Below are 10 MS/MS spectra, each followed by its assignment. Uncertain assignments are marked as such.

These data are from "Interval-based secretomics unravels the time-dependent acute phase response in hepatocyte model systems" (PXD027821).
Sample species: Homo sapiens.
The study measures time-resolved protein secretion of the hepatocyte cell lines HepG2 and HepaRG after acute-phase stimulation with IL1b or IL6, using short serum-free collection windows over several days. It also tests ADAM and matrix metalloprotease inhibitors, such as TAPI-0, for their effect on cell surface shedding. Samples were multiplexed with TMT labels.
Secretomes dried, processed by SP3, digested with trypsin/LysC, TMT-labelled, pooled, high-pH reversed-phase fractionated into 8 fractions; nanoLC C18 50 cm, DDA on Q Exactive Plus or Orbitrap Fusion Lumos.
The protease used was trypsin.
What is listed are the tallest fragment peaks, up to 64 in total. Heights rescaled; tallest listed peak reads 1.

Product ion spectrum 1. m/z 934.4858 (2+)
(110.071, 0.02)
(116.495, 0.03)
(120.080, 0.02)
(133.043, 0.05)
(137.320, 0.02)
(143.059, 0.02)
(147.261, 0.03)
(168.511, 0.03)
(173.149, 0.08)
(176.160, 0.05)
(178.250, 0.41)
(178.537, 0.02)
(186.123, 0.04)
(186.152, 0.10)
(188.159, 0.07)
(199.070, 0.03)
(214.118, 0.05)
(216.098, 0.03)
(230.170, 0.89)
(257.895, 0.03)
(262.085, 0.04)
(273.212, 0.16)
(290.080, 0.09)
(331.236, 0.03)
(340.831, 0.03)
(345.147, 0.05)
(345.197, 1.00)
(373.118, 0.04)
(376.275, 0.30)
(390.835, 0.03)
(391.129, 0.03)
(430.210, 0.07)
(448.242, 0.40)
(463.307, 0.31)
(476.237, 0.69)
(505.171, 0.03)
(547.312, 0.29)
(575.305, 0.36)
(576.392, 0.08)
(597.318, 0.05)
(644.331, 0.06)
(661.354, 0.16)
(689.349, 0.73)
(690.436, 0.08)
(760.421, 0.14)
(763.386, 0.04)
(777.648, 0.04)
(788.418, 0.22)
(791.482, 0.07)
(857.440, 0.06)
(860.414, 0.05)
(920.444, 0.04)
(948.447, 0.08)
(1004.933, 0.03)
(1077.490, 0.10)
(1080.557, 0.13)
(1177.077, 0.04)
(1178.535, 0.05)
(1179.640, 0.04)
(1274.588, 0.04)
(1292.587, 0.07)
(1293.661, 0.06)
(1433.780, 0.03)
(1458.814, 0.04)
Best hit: [TMT6plex]-DMVNVC[Carbamidomethyl]ETNLSK[TMT6plex]
Match confidence: 0.99
Monoisotopic mass: 1866.9585 Da
Precursor error: -0.8 ppm
Share of listed intensity explained: 78%
Peak annotations: 376.275 y1, 463.307 y2, 576.392 y3, 690.436 y4, 791.482 y5, 1080.557 y7, 1293.661 y9, 345.197 b1, 476.237 b2, 575.305 b3, 689.349 b4, 788.418 b5, 948.447 b6, 1077.490 b7, 1178.535 b8, 1292.587 b9, 448.242 a2, 547.312 a3, 661.354 a4, 760.421 a5, 186.123 int VN-CO, 214.118 int VN, 216.098 int TN, 262.085 int C[Carbamidomethyl]E-CO, 290.080 int C[Carbamidomethyl]E, 373.118 int C[Carbamidomethyl]ET-H2O, 391.129 int C[Carbamidomethyl]ET, 505.171 int C[Carbamidomethyl]ETN, 133.043 C(cam) immonium, 230.170 cleaved tag

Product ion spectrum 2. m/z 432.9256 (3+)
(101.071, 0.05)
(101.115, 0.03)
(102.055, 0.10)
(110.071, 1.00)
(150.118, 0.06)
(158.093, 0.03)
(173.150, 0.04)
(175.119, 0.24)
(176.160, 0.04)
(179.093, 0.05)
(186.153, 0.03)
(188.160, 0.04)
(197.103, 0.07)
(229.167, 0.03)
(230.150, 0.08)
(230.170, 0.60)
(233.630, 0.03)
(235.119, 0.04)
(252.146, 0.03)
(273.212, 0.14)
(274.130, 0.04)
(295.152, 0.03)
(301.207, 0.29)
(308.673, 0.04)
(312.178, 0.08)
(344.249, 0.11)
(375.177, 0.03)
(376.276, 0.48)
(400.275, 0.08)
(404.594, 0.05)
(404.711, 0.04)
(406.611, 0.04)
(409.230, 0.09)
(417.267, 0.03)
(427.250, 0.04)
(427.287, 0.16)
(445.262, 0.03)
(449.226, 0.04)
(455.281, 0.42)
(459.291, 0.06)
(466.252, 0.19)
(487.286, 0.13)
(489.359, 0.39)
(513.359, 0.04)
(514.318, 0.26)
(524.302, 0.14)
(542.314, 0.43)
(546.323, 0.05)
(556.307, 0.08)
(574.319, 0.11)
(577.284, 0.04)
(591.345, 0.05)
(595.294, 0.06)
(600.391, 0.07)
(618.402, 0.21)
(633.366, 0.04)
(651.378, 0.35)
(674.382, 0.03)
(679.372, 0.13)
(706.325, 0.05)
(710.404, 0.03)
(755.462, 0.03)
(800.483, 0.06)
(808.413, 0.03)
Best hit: [TMT6plex]-PQSHELK[TMT6plex]
Match confidence: 0.95
Monoisotopic mass: 1295.7603 Da
Precursor error: -4.1 ppm
Share of listed intensity explained: 62%
Peak annotations: 376.276 y1, 489.359 y2, 618.402 y3, 755.462 y4, 455.281 b2, 542.314 b3, 679.372 b4, 808.413 b5, 404.711 b5^2, 600.391 y3-H2O, 524.302 b3-H2O, 427.287 a2, 514.318 a3, 651.378 a4, 427.250 precursor-NH3^3, 101.071 Q immonium, 102.055 E immonium, 110.071 H immonium, 230.170 cleaved tag

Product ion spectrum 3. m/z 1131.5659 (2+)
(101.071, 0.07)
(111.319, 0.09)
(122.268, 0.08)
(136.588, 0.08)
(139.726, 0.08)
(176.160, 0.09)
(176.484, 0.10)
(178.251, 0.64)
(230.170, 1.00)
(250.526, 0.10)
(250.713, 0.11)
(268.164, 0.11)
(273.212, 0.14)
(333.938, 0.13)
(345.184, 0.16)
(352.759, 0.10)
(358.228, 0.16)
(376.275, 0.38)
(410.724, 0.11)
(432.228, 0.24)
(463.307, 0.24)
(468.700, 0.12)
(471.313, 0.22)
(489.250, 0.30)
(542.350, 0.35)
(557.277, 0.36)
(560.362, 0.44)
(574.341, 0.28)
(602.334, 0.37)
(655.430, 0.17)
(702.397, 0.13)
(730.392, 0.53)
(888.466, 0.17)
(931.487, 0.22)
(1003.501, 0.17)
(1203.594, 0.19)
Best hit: [TMT6plex]-SDGLQWSAEQPC[Carbamidomethyl]NPSK[TMT6plex]
Match confidence: 0.99
Monoisotopic mass: 2261.1152 Da
Precursor error: +0.9 ppm
Share of listed intensity explained: 57%
Peak annotations: 376.275 y1, 463.307 y2, 560.362 y3, 931.487 y6, 432.228 b2, 489.250 b3, 602.334 b4, 730.392 b5, 1003.501 b7, 542.350 y3-H2O, 574.341 a4, 702.397 a5, 101.071 Q immonium, 230.170 cleaved tag

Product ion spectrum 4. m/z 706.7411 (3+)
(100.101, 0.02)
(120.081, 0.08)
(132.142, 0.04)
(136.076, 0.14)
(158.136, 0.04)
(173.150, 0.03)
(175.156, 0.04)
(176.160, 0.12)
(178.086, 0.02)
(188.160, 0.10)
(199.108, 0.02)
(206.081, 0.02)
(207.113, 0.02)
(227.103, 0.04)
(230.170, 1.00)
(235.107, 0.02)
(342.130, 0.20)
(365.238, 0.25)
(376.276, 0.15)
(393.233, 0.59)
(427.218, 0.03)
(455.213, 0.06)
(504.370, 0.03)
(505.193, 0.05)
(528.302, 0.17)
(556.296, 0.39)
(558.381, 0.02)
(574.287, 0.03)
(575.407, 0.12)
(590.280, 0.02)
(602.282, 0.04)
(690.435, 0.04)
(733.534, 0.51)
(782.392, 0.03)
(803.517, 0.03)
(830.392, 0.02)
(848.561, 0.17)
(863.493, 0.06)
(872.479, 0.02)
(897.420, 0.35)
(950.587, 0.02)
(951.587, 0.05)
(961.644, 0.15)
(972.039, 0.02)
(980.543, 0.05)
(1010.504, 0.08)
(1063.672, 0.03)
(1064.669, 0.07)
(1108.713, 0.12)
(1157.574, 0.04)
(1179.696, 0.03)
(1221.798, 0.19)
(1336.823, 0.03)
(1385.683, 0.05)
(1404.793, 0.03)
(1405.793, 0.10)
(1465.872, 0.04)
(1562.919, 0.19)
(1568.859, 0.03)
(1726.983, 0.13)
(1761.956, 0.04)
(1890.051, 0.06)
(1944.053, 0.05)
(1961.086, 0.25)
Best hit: [TMT6plex]-YYPEDLFIDK[TMT6plex]K[TMT6plex]
Match confidence: 0.99
Monoisotopic mass: 2117.2017 Da
Precursor error: -0.1 ppm
Share of listed intensity explained: 74%
Peak annotations: 376.276 y1, 733.534 y2, 848.561 y3, 961.644 y4, 1108.713 y5, 1221.798 y6, 1336.823 y7, 1465.872 y8, 1562.919 y9, 863.493 y10^2, 393.233 b1, 556.296 b2, 782.392 b4, 897.420 b5, 1010.504 b6, 1157.574 b7, 1385.683 b9, 365.238 a1, 528.302 a2, 199.108 int PE-CO, 227.103 int PE, 342.130 int PED, 455.213 int PEDL, 505.193 int YPED, 602.282 int PEDLF, 120.081 F immonium, 136.076 Y immonium, 230.170 cleaved tag

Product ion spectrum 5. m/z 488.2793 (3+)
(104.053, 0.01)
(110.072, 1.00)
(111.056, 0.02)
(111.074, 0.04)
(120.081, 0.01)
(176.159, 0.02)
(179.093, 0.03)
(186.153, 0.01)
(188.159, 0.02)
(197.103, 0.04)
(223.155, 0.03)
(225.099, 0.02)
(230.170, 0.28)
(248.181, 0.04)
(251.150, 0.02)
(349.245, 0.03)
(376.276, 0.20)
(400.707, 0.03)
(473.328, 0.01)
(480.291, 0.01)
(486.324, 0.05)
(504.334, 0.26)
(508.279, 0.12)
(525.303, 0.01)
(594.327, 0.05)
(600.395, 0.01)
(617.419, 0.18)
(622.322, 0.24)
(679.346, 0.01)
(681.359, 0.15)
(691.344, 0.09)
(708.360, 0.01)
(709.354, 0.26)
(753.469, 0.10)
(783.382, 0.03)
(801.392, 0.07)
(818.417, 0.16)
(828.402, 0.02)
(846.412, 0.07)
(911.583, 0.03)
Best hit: [TMT6plex]-FMNSHLQK[TMT6plex]
Match confidence: 0.99
Monoisotopic mass: 1461.8168 Da
Precursor error: -0.5 ppm
Share of listed intensity explained: 88%
Peak annotations: 376.276 y1, 504.334 y2, 617.419 y3, 508.279 b2, 622.322 b3, 709.354 b4, 846.412 b5, 486.324 y2-H2O, 600.395 y3-NH3, 691.344 b4-H2O, 828.402 b5-H2O, 349.245 a1, 594.327 a3, 681.359 a4, 818.417 a5, 197.103 int SH-CO, 223.155 int HL-CO, 225.099 int SH, 251.150 int HL, 104.053 M immonium, 110.072 H immonium, 120.081 F immonium, 230.170 cleaved tag, 111.074 H immonium iso1

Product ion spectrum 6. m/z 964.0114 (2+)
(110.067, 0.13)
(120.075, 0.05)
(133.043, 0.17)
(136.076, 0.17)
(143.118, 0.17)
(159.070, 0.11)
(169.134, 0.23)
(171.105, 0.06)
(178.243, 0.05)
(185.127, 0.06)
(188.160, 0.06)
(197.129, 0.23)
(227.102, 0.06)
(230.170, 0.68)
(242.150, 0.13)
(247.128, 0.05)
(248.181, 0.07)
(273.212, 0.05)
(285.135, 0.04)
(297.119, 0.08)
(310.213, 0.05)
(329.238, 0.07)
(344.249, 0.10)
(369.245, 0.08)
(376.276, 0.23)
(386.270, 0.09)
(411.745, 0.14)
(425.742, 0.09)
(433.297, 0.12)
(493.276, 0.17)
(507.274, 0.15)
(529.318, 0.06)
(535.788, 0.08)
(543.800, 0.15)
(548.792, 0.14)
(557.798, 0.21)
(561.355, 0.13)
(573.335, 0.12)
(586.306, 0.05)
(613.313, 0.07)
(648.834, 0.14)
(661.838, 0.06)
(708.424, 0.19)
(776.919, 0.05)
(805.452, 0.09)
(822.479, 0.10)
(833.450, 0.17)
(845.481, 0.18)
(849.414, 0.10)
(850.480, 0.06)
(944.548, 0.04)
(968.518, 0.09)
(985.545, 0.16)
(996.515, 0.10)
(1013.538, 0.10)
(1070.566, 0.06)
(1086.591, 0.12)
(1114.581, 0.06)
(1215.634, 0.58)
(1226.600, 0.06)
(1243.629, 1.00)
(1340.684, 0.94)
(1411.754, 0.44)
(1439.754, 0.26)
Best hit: [TMT6plex]-RFGPYYTEPVIAGLD
Match confidence: 0.99
Monoisotopic mass: 1926.0090 Da
Precursor error: -0.4 ppm
Share of listed intensity explained: 59%
Peak annotations: 247.128 y2, 386.270 b1, 850.480 b5, 1013.538 b6, 1114.581 b7, 557.798 b7^2, 1243.629 b8, 1340.684 b9, 1439.754 b10, 776.919 b11^2, 573.335 b3-NH3, 833.450 b5-NH3, 996.515 b6-NH3, 548.792 b7-H2O^2, 1226.600 b8-NH3, 613.313 b8-H2O^2, 661.838 b9-H2O^2, 822.479 a5, 985.545 a6, 1086.591 a7, 1215.634 a8, 1411.754 a10, 242.150 int IAG, 310.213 int PVI, 136.076 Y immonium, 230.170 cleaved tag

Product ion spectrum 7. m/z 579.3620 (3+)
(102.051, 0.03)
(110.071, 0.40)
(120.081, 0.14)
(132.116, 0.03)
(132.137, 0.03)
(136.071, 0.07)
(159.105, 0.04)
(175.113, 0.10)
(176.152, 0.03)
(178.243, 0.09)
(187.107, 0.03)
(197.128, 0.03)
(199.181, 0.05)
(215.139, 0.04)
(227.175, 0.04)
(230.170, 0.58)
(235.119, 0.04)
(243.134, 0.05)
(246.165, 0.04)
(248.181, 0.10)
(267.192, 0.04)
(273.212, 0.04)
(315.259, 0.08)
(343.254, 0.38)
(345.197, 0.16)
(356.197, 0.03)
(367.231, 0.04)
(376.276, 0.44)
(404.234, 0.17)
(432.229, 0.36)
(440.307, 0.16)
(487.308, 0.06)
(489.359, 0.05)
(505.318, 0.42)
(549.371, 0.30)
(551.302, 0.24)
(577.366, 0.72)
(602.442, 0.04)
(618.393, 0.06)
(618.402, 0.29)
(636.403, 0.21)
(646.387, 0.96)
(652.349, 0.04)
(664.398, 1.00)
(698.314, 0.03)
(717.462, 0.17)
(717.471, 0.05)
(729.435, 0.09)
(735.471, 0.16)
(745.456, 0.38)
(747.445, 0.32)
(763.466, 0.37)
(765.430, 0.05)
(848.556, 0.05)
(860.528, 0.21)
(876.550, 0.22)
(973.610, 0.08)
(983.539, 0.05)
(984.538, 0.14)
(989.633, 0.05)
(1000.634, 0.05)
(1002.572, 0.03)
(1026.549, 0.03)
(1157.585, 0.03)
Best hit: [TMT6plex]-LPHSVLLEIQ[Deamidated]K[TMT6plex]
Match confidence: 0.99
Monoisotopic mass: 1735.0650 Da
Precursor error: -0.4 ppm
Share of listed intensity explained: 76%
Peak annotations: 376.276 y1, 505.318 y2, 618.402 y3, 747.445 y4, 860.528 y5, 973.610 y6, 487.308 y6^2, 343.254 b1, 440.307 b2, 577.366 b3, 664.398 b4, 763.466 b5, 876.550 b6, 989.633 b7, 729.435 y4-H2O, 646.387 b4-H2O, 745.456 b5-H2O, 315.259 a1, 549.371 a3, 636.403 a4, 735.471 a5, 848.556 a6, 187.107 int SV, 199.181 int LL-CO, 215.139 int LE-CO, 227.175 int LL, 235.119 int PH, 243.134 int LE, 110.071 H immonium, 230.170 cleaved tag

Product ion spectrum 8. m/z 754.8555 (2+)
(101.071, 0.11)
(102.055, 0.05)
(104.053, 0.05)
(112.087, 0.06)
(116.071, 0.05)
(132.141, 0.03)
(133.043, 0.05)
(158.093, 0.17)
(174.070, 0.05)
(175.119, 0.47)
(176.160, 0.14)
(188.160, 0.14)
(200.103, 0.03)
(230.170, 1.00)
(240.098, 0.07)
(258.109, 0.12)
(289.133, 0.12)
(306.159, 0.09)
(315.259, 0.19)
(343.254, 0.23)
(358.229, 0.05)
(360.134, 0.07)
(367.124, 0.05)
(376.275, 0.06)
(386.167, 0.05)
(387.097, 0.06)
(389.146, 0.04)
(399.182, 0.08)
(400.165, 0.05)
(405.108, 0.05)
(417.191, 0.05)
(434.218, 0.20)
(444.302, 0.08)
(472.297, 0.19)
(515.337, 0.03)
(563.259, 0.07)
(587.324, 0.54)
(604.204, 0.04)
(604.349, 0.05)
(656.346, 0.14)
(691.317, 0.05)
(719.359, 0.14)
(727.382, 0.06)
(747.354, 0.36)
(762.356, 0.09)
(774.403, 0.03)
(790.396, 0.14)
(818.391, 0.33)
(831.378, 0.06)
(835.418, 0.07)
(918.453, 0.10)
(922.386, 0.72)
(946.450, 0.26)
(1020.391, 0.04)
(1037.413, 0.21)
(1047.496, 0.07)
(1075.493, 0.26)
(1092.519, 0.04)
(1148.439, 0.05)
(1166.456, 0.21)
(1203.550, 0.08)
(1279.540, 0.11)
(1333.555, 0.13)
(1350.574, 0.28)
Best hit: [TMT6plex]-LEDC[Carbamidomethyl]AQEQMR
Match confidence: 0.99
Monoisotopic mass: 1507.6962 Da
Precursor error: +0.2 ppm
Share of listed intensity explained: 81%
Peak annotations: 175.119 y1, 306.159 y2, 434.218 y3, 563.259 y4, 691.317 y5, 762.356 y6, 922.386 y7, 1037.413 y8, 1166.456 y9, 343.254 b1, 472.297 b2, 587.324 b3, 747.354 b4, 818.391 b5, 946.450 b6, 1075.493 b7, 1203.550 b8, 158.093 y1-NH3, 289.133 y2-NH3, 417.191 y3-NH3, 1020.391 y8-NH3, 1148.439 y9-H2O, 315.259 a1, 444.302 a2, 719.359 a4, 790.396 a5, 918.453 a6, 1047.496 a7, 200.103 int AQ, 240.098 int QE-H2O, 258.109 int QE, 360.134 int C[Carbamidomethyl]AQ, 386.167 int QEQ, 387.097 int EDC[Carbamidomethyl]-H2O, 389.146 int EQM, 405.108 int EDC[Carbamidomethyl], 101.071 Q immonium, 102.055 E immonium, 104.053 M immonium, 112.087 R-NH3 immonium, 133.043 C(cam) immonium, 230.170 cleaved tag

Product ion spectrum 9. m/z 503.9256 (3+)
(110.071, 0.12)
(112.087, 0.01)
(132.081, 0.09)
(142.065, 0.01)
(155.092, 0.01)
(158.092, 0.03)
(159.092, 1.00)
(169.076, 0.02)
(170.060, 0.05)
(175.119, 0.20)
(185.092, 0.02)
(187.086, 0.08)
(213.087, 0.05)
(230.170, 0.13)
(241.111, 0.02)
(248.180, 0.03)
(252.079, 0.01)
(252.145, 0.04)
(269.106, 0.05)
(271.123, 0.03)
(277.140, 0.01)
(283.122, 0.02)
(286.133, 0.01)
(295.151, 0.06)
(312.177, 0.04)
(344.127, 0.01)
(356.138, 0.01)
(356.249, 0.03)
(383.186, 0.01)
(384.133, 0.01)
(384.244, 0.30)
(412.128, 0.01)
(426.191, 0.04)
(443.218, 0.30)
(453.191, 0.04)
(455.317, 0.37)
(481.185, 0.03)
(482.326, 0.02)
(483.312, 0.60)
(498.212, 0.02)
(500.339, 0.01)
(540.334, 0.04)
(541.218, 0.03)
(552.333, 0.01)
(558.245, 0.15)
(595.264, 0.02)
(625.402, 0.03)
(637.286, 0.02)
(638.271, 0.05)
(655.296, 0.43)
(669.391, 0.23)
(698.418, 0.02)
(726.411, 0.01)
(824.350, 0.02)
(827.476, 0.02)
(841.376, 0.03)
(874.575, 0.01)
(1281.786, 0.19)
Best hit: [TMT6plex]-PGVWWPDMHR
Match confidence: 0.99
Monoisotopic mass: 1508.7550 Da
Precursor error: -0.0 ppm
Share of listed intensity explained: 83%
Peak annotations: 175.119 y1, 312.177 y2, 443.218 y3, 558.245 y4, 655.296 y5, 841.376 y6, 384.244 b2, 483.312 b3, 669.391 b4, 158.092 y1-NH3, 295.151 y2-NH3, 426.191 y3-NH3, 541.218 y4-NH3, 637.286 y5-H2O, 638.271 y5-NH3, 824.350 y6-NH3, 356.249 a2, 455.317 a3, 185.092 int PD-CO, 213.087 int PD, 241.111 int MH-CO, 269.106 int MH, 344.127 int PDM, 384.133 int DMH, 481.185 int PDMH, 110.071 H immonium, 112.087 R-NH3 immonium, 159.092 W immonium, 230.170 cleaved tag

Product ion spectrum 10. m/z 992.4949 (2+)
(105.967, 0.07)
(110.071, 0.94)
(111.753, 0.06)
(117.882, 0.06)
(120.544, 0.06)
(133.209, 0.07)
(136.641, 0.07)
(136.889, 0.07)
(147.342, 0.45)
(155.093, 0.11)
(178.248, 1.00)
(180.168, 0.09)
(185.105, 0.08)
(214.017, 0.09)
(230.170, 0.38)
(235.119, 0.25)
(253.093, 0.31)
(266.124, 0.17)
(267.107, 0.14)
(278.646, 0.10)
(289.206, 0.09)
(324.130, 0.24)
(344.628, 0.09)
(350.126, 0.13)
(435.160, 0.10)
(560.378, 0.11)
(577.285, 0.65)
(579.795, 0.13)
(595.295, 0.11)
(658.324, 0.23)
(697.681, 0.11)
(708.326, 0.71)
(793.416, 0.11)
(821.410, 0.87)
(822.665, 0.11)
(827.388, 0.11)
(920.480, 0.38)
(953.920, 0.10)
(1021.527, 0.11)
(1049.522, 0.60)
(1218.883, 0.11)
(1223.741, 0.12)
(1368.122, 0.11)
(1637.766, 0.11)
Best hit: [TMT6plex]-SMEMLVEHQAHDILT at M+1
Match confidence: 0.35
Runners-up: none of these (0.65)
Peak annotations: 577.285 b3, 708.326 b4, 821.410 b5, 920.480 b6, 1049.522 b7, 1637.766 b12, 289.206 a1, 793.416 a5, 1021.527 a7, 253.093 int HD, 266.124 int HQ, 267.107 int EH, 324.130 int AHD, 110.071 H immonium, 230.170 cleaved tag